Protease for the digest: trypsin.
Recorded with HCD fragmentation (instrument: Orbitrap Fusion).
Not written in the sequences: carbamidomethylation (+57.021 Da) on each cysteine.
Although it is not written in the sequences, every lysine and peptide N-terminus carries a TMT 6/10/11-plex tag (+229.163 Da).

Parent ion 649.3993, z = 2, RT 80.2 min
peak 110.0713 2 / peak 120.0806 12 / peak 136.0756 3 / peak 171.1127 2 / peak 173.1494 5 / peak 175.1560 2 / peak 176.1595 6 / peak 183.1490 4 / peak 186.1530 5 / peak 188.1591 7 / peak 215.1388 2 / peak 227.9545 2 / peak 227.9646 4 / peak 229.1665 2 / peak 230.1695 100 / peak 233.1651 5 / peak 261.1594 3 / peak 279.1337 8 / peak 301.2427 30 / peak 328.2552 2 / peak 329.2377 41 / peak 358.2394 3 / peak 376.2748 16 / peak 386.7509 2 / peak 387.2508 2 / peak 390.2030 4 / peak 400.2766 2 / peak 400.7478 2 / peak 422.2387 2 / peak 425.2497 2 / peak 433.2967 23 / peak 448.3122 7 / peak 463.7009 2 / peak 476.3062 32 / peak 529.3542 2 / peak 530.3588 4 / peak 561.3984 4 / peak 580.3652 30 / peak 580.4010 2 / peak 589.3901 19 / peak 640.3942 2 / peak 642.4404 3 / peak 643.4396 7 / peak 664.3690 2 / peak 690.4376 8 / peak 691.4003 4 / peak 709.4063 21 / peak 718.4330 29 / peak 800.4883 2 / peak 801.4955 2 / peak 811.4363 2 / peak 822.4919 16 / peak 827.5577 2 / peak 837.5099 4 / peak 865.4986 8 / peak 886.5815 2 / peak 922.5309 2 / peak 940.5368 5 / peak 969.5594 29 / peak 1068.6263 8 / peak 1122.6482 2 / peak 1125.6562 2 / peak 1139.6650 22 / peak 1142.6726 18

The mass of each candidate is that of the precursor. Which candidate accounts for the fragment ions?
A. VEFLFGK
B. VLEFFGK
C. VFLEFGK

C, peptide VFLEFGK. Counting the matched b and y ions gives 8 for A, 8 for B and 12 for C.

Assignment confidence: 0.99
Annotated peaks: 376.27: y_1, 433.30: y_2, 580.37: y_3, 709.41: y_4, 822.49: y_5, 969.56: y_6, 329.24: b_1, 476.31: b_2, 589.39: b_3, 718.43: b_4, 865.50: b_5, 922.53: b_6, 691.40: y_4-H2O, 301.24: a_1, 448.31: a_2, 561.40: a_3, 690.44: a_4, 837.51: a_5, 640.39: precursor-H2O++, 233.17: int(FL-CO), 261.16: int(FL), 390.20: int(FLE), 120.08: immonium F, 230.17: cleaved tag